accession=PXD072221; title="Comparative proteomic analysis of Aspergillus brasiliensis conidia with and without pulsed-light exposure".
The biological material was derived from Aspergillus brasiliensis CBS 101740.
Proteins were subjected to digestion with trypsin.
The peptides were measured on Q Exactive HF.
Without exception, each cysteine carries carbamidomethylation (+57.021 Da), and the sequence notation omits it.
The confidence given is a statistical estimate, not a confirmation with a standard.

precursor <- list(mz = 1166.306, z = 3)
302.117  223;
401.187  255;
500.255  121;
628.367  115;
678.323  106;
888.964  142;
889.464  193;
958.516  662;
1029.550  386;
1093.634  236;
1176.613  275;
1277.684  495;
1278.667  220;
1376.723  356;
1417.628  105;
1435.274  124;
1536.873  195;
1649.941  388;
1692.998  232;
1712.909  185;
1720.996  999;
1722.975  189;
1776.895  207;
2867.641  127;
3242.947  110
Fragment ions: internal PGM[Oxidation] 302.117 | internal PGM[Oxidation]V 401.187 | internal PGM[Oxidation]VV 500.255 | b7 628.367 | y17^2+ 888.964 | y17^2+ 13C 889.464 | y9 958.516 | y10 1029.550 | y11 1176.613 | y12 1277.684 | y13 1376.723 | y28^2+ 1435.274 | b16 1536.873 | b17 1649.941 | a18 1692.998 | y17-CH4SO 1712.909 | b18 1720.996 | y17 1776.895
Plausible peptides:
* ISGIGTVPVGRVETGIIAPGM[Oxidation]VVTFAPANVTTEVK	0.90
Theoretical neutral mass: 3495.9011 Da; Backbone bonds with an ion: 9 of 34; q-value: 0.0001; From protein: Elongation factor 1-alpha (ASPBRDRAFT_180763, A0A1L9UG37); Order taken from the database: I1-V7, P8-I16, P19-V22, P27-K35